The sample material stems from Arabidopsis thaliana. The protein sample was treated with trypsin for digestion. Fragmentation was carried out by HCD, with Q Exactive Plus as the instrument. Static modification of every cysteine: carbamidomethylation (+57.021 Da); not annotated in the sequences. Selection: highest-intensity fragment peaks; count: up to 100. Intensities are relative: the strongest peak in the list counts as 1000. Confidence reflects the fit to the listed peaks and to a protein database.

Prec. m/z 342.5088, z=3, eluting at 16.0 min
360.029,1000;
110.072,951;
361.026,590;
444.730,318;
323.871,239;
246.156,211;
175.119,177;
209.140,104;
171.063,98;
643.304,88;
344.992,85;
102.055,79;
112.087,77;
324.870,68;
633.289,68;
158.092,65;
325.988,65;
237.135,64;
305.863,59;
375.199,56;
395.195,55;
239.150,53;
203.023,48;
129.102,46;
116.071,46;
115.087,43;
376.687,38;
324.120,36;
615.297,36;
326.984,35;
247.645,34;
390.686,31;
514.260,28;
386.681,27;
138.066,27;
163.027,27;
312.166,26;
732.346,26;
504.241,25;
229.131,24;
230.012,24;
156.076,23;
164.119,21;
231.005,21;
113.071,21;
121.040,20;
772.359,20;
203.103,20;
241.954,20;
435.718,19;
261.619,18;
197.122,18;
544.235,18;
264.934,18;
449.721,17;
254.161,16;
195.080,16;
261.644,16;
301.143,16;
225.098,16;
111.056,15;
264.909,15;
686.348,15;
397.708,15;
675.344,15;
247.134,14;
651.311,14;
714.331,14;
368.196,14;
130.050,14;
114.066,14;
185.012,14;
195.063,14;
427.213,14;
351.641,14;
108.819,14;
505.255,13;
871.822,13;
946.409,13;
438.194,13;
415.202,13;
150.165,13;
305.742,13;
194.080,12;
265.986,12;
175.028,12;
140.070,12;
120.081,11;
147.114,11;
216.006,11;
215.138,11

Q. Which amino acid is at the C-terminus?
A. R = arginine.

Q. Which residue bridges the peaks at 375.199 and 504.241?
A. A difference of 129.042 is observed; it matches glutamate (E), residue mass 129.043.

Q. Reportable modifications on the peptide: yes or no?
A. Nope.

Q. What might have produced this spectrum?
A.
1. HVREEEAR (99%)

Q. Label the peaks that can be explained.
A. 175.119 is y1, 246.156 is y2, 375.199 is y3, 504.241 is y4, 633.289 is y5, 395.195 is y6++, 444.730 is y7++, 237.135 is b2, 197.122 is b3++, 261.644 is b4++, 390.686 is b6++, 158.092 is y1-NH3, 229.131 is y2-NH3, 772.359 is y6-NH3, 386.681 is y6-NH3++, 505.255 is b4-NH3, 209.140 is a2, 514.260 is int VREE, 544.235 is int REEE, 102.055 is immonium E, 110.072 is immonium H, 112.087 is immonium R-NH3